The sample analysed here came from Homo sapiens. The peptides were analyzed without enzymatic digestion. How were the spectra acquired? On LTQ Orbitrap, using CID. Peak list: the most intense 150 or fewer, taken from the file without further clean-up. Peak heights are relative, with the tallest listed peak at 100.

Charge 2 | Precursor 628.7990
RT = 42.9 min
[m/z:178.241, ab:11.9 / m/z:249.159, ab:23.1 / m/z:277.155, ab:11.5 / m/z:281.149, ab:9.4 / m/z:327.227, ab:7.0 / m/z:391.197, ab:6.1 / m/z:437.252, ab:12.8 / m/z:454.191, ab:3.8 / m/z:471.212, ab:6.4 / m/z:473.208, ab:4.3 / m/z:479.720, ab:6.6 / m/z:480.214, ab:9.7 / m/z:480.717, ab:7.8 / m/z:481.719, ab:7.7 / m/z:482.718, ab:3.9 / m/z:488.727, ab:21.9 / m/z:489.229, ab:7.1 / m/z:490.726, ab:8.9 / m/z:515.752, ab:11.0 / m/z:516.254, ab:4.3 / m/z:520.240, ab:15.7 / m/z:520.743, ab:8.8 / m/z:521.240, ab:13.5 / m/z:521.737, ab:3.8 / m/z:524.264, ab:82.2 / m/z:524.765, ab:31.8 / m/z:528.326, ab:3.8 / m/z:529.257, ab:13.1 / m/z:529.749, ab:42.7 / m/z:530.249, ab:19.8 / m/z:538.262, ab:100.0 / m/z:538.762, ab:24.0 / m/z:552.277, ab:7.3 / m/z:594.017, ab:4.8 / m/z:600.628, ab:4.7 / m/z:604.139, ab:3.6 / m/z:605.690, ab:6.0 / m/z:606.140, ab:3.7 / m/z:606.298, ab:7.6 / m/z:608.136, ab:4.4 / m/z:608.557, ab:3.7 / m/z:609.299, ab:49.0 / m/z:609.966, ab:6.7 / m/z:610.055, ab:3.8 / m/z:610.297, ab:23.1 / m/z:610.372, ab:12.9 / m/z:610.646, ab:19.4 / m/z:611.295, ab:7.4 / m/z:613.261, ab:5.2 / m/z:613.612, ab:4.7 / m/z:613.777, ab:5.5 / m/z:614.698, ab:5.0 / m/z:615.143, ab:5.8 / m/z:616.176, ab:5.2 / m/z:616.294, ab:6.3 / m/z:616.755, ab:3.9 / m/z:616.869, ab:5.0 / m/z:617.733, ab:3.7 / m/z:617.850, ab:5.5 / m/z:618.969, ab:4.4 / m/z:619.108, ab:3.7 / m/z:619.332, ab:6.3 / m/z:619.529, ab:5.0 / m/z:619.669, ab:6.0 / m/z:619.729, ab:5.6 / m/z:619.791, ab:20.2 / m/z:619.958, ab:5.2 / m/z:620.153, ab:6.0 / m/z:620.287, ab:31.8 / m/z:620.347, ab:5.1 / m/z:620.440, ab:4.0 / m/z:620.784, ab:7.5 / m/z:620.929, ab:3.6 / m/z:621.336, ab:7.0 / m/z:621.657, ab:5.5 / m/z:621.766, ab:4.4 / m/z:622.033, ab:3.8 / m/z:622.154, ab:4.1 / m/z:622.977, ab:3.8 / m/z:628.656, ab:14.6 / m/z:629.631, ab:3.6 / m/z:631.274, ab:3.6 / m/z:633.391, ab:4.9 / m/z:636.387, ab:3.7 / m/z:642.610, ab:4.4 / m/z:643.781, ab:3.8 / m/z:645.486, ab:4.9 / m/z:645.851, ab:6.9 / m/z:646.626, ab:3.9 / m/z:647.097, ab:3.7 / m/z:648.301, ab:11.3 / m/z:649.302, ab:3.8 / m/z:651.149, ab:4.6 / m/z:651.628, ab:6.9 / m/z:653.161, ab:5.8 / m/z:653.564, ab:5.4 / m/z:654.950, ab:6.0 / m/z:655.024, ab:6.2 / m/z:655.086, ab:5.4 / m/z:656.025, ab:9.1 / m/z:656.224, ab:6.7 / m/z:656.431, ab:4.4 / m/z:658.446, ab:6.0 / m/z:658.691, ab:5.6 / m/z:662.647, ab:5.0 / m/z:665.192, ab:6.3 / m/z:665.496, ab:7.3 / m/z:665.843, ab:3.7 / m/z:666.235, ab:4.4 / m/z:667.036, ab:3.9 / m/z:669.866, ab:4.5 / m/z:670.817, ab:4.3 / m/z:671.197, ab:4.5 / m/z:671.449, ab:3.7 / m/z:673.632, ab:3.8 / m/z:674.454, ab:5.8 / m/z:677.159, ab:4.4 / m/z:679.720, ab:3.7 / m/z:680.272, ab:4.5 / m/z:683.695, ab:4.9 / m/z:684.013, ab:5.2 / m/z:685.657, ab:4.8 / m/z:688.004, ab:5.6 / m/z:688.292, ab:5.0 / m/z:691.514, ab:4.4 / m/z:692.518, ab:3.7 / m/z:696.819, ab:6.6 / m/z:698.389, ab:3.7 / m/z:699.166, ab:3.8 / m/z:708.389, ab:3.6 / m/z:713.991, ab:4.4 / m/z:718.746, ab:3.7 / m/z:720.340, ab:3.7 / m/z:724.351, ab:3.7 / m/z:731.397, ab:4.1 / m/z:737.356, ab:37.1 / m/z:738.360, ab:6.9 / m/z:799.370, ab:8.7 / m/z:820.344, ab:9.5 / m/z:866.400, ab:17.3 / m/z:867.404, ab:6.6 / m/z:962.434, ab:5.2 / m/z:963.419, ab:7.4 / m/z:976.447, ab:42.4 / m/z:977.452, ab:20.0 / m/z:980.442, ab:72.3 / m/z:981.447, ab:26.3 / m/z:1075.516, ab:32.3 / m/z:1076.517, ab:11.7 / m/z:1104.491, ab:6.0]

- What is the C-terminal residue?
  Tyrosine (Y)

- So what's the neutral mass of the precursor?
  Multiplying (m/z − 1.00728) by 2 gives a neutral mass of 1255.583 Da.

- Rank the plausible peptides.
  YLNEQGDRVY, near certain

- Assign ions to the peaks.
  249.159,a2
277.155,b2
281.149,y2
391.197,b3
437.252,y3
479.720,b8-H2O++
480.214,b8-NH3++
480.717,b8-NH3++ iso1
488.727,b8++
489.229,b8++ iso1
490.726,y8++
520.240,b4
529.257,b9-H2O++
529.749,b9-NH3++
530.249,b9-NH3++ iso1
538.262,b9++
538.762,b9++ iso1
552.277,y4
609.299,y5
610.297,y5 iso1
611.295,y5 iso2
619.791,p-H2O++
620.287,p-NH3++
620.784,p-NH3++ iso1
631.274,b5-NH3
648.301,b5
649.302,b5 iso1
688.292,b6-NH3
737.356,y6
738.360,y6 iso1
820.344,b7
866.400,y7
867.404,y7 iso1
962.434,y8-H2O
963.419,y8-NH3
976.447,b8
977.452,b8 iso1
980.442,y8
981.447,y8 iso1
1075.516,b9
1076.517,b9 iso1